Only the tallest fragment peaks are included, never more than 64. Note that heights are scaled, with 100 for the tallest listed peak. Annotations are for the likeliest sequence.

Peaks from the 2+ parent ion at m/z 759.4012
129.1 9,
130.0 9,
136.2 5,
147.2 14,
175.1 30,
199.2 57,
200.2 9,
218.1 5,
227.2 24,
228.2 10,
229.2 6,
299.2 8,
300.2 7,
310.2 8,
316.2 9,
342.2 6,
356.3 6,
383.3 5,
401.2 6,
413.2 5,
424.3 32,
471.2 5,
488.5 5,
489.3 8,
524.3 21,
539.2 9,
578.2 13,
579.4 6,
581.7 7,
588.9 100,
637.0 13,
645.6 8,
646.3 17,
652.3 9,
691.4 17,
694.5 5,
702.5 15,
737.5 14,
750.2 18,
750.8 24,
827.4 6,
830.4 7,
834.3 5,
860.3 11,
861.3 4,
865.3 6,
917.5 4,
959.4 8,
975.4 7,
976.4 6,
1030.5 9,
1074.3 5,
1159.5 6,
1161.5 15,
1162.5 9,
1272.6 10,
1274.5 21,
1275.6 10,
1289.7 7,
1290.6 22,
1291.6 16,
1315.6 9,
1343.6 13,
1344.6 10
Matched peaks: y1 +R (175.1); y6 (578.2); y7 +L (691.4); y8++ +R (424.3); y11++ +EAE (588.9); y12 +D (1291.6); y12++ (646.3); b2 +LL (227.2); b3 +D (342.2); b4 +E (471.2); b7 +AER (827.4); b12 (1272.6); b12++ (637.0); b13 +A (1343.6); y3-NH3 (316.2); y8-NH3 (830.4); y9-NH3 (959.4); y10-NH3 (1030.5); y11-NH3 (1159.5); y12-NH3 (1274.5); a2 (199.2); a13 (1315.6); b5-H2O or y10++ (524.3); precursor-H2O++ (750.2); y6 M+1 (579.4); y12-NH3 M+1 (1275.6); b13 M+1 (1344.6)
Peptide matches:
#1 LLDEAERLGSTSAR | 99%
Modifications: none
Chemical formula: C62H108N20O24
Calculated monoisotopic mass: 1516.7845 Da
Matched intensity: 61%
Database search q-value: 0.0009
Neutral mass: 1516.788 Da

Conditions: Proteolysis was carried out with trypsin. These are HCD spectra acquired on Orbitrap Fusion. Fragment m/z values are accurate only to about 0.5.